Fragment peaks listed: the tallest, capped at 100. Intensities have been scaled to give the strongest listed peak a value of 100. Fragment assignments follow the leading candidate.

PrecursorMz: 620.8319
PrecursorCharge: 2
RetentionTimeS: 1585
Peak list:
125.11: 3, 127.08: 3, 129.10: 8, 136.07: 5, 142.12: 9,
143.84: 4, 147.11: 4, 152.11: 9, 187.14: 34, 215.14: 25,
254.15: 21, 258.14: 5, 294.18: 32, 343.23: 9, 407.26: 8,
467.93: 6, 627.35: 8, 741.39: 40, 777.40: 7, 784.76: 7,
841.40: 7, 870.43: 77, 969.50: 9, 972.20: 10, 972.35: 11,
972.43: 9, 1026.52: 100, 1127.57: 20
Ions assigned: {"y1": 147.11, "y2": 294.18, "y3": 407.26, "y5": 627.35, "y6": 741.39, "y7": 870.43, "y8": 969.50, "y9": 1026.52, "y10": 1127.57, "b2": 215.14, "y1-H2O": 129.10, "b3-H2O": 254.15, "a2": 187.14, "internal TGV": 258.14, "immonium Y": 136.07}
Top candidate: LTGVENGYIFK, very high, 99%
Modified residues: none; Molecular formula: C58H89N13O17; Calculated monoisotopic mass: 1239.6499 Da; Precursor mass error: -0.6 ppm; Explained intensity: 81%; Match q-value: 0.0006; Source protein: Dynein axonemal intermediate chain 4 (SS50377_13409, V6M0E5); Location: 693-703; Organism: Spironucleus salmonicida; Observed mass: 1239.649 Da; Order taken from the database: G7-Y8

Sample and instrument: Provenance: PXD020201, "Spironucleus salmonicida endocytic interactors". Biological source: Spironucleus salmonicida. The peptides come from proteins digested with trypsin. Measurements were performed with Orbitrap Fusion Lumos as the instrument.